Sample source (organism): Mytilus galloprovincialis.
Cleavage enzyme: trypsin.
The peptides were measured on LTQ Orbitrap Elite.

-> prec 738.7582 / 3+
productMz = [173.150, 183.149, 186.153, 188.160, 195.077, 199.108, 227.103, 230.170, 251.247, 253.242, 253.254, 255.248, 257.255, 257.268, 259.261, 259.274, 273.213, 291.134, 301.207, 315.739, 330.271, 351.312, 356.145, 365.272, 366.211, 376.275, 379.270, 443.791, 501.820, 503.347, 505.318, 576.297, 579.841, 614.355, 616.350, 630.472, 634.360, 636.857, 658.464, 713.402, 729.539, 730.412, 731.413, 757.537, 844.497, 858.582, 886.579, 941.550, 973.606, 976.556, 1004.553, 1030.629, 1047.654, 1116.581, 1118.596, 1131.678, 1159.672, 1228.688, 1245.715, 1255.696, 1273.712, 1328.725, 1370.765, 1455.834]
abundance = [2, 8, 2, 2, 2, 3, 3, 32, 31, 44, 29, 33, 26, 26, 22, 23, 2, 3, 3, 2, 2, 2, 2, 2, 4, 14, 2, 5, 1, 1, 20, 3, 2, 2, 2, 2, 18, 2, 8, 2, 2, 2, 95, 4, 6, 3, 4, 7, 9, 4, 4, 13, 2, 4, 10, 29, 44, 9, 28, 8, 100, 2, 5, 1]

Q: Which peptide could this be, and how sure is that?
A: [TMT6plex]-AK[TMT6plex]VESGENPLPEEK[TMT6plex]
Confidence: 99%

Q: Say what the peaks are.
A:
376.275 → y1+
505.318 → y2+
634.360 → y3+
731.413 → y4+
366.211 → y4++
844.497 → y5+
941.550 → y6+
301.207 → b1+
658.464 → b2+
757.537 → b3+
379.270 → b3++
886.579 → b4+
443.791 → b4++
973.606 → b5+
1030.629 → b6+
1159.672 → b7+
1273.712 → b8+
1370.765 → b9+
616.350 → y3-H2O+
713.402 → y4-H2O+
1255.696 → b8-H2O+
273.213 → a1+
630.472 → a2+
729.539 → a3+
858.582 → a4+
1131.678 → a7+
1245.715 → a8+
199.108 → int. PE-CO
227.103 → int. PE
356.145 → int. PEE
230.170 → tag ion

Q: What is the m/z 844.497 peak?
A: The peak at m/z 844.497 is y5+: the last 5 residues (LPEEK), charge 1+.

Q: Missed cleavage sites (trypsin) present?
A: The missed-cleavage count is 1, with no cut after K2.